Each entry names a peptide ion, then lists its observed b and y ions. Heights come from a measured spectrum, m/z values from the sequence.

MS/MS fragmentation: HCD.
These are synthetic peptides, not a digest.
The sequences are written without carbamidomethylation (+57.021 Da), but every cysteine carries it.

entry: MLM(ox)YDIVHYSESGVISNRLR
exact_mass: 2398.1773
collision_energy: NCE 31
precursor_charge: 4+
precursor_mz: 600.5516
masses: [175.119, 245.132, 392.167, 501.296, 506.599, 539.622, 565.817, 577.316, 609.333, 615.659, 670.013, 690.865, 719.025, 756.720, 759.395, 808.929, 865.471, 922.984, 1004.516]
heights: [21, 33, 12, 12, 28, 8, 6, 12, 43, 20, 54, 60, 100, 28, 60, 37, 8, 20, 18]
annotation: ["y1", "b2", "b3", "y9++", "y13+++", "y14+++", "y10++", "y15+++", "y11++", "y16+++", "y17+++", "y12++", "y18+++", "y19+++", "y13++", "y14++", "y15++", "y16++", "y17++"]

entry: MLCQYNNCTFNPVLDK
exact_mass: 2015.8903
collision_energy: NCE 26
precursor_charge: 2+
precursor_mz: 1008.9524
masses: [147.113, 245.132, 262.140, 375.224, 405.162, 474.292, 533.221, 571.345, 685.388, 696.284, 742.846, 806.875, 810.327, 832.456, 886.890, 924.370, 933.504, 943.432, 1084.401, 1093.535, 1185.449, 1207.578, 1321.620, 1332.517, 1446.560, 1484.684, 1612.742, 1642.681, 1755.765, 1772.773]
heights: [9, 11, 39, 48, 33, 7, 20, 100, 39, 21, 2, 6, 8, 16, 45, 8, 28, 4, 6, 27, 5, 29, 48, 6, 12, 31, 7, 2, 2, 1]
annotation: ["y1", "b2", "y2", "y3", "b3", "y4", "b4", "y5", "y6", "b5", "y12++", "y13++", "b6", "y7", "y14++", "b7", "y8", "y15++", "b8", "y9", "b9", "y10", "y11", "b10", "b11", "y12", "y13", "b13", "b14", "y14"]

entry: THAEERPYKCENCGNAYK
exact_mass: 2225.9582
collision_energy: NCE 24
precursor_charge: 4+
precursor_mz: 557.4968
masses: [147.113, 239.114, 362.672, 439.194, 552.278, 556.778, 558.216, 596.931, 622.263, 639.937, 639.945, 663.625, 694.292, 701.314, 712.308, 826.351, 959.402, 959.415]
heights: [9, 26, 5, 7, 18, 82, 10, 23, 3, 18, 18, 100, 5, 4, 10, 4, 5, 5]
annotation: ["y1", "b2", "b6++", "b4", "y5", "b9++", "y9++", "y14+++", "y10++", "b16+++", "y15+++", "y16+++", "b17+++", "b11++", "y6", "y7", "b16++", "y15++"]

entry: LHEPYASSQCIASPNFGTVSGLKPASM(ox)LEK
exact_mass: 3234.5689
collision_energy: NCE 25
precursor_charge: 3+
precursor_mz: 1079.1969
masses: [147.113, 251.150, 276.155, 380.193, 545.302, 587.253, 640.309, 711.346, 791.397, 828.378, 885.410, 896.469, 919.492, 939.985, 975.504, 980.947, 1013.469, 1030.481, 1032.576, 1089.597, 1112.061, 1173.499, 1176.629, 1219.606, 1263.122, 1286.583, 1298.641, 1357.620, 1428.699, 1433.767, 1444.653, 1493.220, 1791.931]
heights: [4, 53, 4, 100, 4, 5, 7, 14, 26, 4, 5, 24, 5, 26, 11, 4, 4, 4, 4, 11, 9, 5, 10, 8, 12, 9, 7, 10, 85, 4, 14, 24, 4]
annotation: ["y1", "b2", "y2", "b3", "y10++", "b10++", "b5", "b6", "y7", "b15++", "b8", "y17++", "y8", "y18++", "y19++", "b18++", "b9", "b19++", "y9", "y10", "y21++", "b10", "y11", "y23++", "y24++", "b11", "y25++", "b12", "y27++", "y14", "b13", "y28++", "y17"]

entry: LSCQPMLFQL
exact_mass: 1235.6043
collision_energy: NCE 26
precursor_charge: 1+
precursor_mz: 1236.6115
masses: [489.213, 717.306, 748.406, 830.390, 876.465, 977.458, 1105.517]
heights: [6, 25, 100, 35, 7, 40, 27]
annotation: ["b4", "b6", "y6", "b7", "y7", "b8", "b9"]

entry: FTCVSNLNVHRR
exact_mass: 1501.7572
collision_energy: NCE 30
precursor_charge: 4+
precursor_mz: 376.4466
masses: [175.119, 234.643, 249.123, 284.177, 331.220, 341.199, 397.741, 409.154, 454.762, 468.279, 498.278, 508.222, 547.812, 627.828, 681.390]
heights: [48, 7, 17, 19, 5, 68, 72, 21, 100, 7, 64, 5, 11, 5, 2]
annotation: ["y1", "y3++", "b2", "y4++", "y2", "y5++", "y6++", "b3", "y7++", "y3", "y8++", "b4", "y9++", "y10++", "y5"]

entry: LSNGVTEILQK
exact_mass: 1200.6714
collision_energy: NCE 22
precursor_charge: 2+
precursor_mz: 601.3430
masses: [147.113, 201.123, 275.171, 315.166, 366.219, 372.188, 388.255, 444.263, 471.256, 501.285, 544.801, 572.304, 630.382, 701.346, 731.430, 814.430, 830.498, 887.520, 927.515, 1001.563, 1055.573, 1088.595]
heights: [15, 30, 12, 7, 1, 15, 16, 2, 25, 33, 17, 4, 16, 4, 100, 6, 16, 28, 4, 35, 5, 15]
annotation: ["y1", "b2", "y2", "b3", "y6++", "b4", "y3", "y8++", "b5", "y9++", "y10++", "b6", "y5", "b7", "y6", "b8", "y7", "y8", "b9", "y9", "b10", "y10"]

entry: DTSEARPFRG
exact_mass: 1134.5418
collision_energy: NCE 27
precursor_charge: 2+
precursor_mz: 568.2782
masses: [217.082, 352.204, 433.157, 460.241, 476.262, 510.765, 530.762, 660.295]
heights: [4, 24, 1, 2, 10, 100, 11, 6]
annotation: ["b2", "y6++", "b4", "y8++", "y4", "y9++", "b9++", "b6"]

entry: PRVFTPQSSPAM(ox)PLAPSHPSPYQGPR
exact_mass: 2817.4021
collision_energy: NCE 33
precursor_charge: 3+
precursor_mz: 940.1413
masses: [175.119, 254.161, 329.193, 359.188, 413.732, 451.230, 457.248, 457.252, 500.298, 500.764, 519.759, 549.291, 563.275, 584.809, 601.346, 611.802, 647.320, 658.327, 706.853, 717.368, 752.389, 763.395, 798.914, 804.400, 826.457, 901.453, 909.951, 913.489, 959.486, 1000.521, 1038.512, 1125.544, 1168.611, 1222.596, 1293.633, 1315.646, 1406.718, 1503.770, 1525.783, 1596.820]
heights: [4, 3, 3, 1, 3, 3, 3, 3, 4, 4, 10, 4, 4, 12, 12, 21, 8, 16, 4, 14, 15, 3, 3, 7, 7, 100, 2, 9, 3, 19, 8, 9, 14, 79, 21, 16, 3, 16, 2, 6]
annotation: ["y1", "b2", "y3", "y6++", "b7++", "y8++", "b8++", "y4", "b4", "b9++", "y9++", "b10++", "y10++", "b11++", "b5", "y11++", "y12++", "b12++", "b13++", "y6", "y14++", "b14++", "b15++", "y7", "b7", "y8", "y17++", "b8", "b18++", "b9", "y9", "y10", "b11", "y11", "y12", "b12", "y13", "y14", "b14", "b15"]